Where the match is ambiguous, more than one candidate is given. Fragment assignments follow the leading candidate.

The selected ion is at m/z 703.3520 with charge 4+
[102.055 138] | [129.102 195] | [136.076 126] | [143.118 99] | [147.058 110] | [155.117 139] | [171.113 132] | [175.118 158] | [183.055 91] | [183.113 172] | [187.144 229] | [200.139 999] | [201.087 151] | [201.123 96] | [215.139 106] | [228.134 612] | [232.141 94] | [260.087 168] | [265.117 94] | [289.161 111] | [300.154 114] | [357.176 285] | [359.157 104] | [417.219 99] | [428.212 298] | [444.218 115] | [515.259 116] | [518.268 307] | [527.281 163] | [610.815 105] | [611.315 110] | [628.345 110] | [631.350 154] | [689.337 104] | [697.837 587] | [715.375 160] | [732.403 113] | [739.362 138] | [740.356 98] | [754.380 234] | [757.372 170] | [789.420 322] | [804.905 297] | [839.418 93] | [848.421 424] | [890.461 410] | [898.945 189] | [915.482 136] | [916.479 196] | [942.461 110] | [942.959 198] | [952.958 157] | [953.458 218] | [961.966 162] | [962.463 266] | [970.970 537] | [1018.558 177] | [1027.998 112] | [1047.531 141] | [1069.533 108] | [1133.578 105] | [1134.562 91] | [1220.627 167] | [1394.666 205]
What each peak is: 175.12: y1+ +R; 289.16: y2+ +N; 417.22: y3+ +Q; 518.27: y4+ +T; 631.35: y5+ +L; 732.40: y6+ +T; 789.42: y7+ +G; 890.46: y8+ +T; 1018.56: y9+ +K; 1133.58: y10+ +D; 1220.63: y11+ +S; 610.82: y11++; 1394.67: y12+ +C[Propionamide]; 697.84: y12++; 754.38: y13++ +I; 804.91: y14++ +T; 848.42: y15++ +S; 898.95: y16++ +T; 942.46: y17++ +S; 970.97: y18++ +G; 228.13: b2+ +NL; 357.18: b3+ +E; 428.21: b4+ +A; 527.28: b5+ +V; 757.37: b7+ +ET; 715.38: y6-NH3+; 839.42: y15-H2O++; 961.97: y18-H2O++; 962.46: y18-NH3++; 1069.53: y20-NH3++; 739.36: b7-H2O+; 200.14: a2+; 143.12: int AV-CO; 171.11: int AV; 187.14: int TL-CO; 201.09: int EA; 215.14: int TL; 300.15: int EAV; 102.06: immonium E; 611.32: y11++ 13C; 942.96: y17++ 13C
Hits: {"NLEAVETLGSTSTIC[Propionamide]SDKTGTLTQNR": 0.90}
Formula: C114H196N34O46S
Calculated mass: 2809.3764 Da
Precursor mass error: +0.9 ppm
Bonds covered: 23 of 25
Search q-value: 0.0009
Neutral mass: 2809.379 Da
Order not shown by the fragments: N1-L2, E6-T7

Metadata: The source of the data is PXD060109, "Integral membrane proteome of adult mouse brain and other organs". This sample is of Mus musculus origin. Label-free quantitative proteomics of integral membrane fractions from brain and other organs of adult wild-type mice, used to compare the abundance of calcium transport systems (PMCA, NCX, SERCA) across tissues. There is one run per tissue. Recorded for this sample: genotype: wild type; material: intestine; extract: integral membrane fraction (carbonate-extracted); time: adult. Peptides were generated by digestion with trypsin.